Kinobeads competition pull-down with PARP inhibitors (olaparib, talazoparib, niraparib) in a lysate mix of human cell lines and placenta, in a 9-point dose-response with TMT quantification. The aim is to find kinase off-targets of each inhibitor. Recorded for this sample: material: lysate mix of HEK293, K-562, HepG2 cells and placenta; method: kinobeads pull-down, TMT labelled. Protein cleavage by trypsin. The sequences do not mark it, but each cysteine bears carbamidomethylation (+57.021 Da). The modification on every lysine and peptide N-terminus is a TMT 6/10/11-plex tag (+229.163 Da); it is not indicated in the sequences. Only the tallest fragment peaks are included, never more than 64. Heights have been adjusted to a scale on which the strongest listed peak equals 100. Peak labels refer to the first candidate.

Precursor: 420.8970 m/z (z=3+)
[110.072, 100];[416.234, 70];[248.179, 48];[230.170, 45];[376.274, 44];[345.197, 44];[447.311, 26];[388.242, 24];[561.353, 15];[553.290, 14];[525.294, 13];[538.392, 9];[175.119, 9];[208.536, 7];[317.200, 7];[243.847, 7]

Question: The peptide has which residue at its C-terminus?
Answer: K (lysine).

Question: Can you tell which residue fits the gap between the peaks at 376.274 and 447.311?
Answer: The gap comes to 71.037. The residue that fits is alanine (A), residue mass 71.037.

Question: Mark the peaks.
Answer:
376.274  y1
447.311  y2
561.353  y3
345.197  b1
416.234  b2
553.290  b3
317.200  a1
388.242  a2
525.294  a3
110.072  Imm-H
230.170  whole tag

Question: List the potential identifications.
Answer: DAHM(ox)NAK
Assignment confidence: 99%

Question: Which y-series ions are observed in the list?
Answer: y1, y2 and y3.

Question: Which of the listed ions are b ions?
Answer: b1, b2 and b3.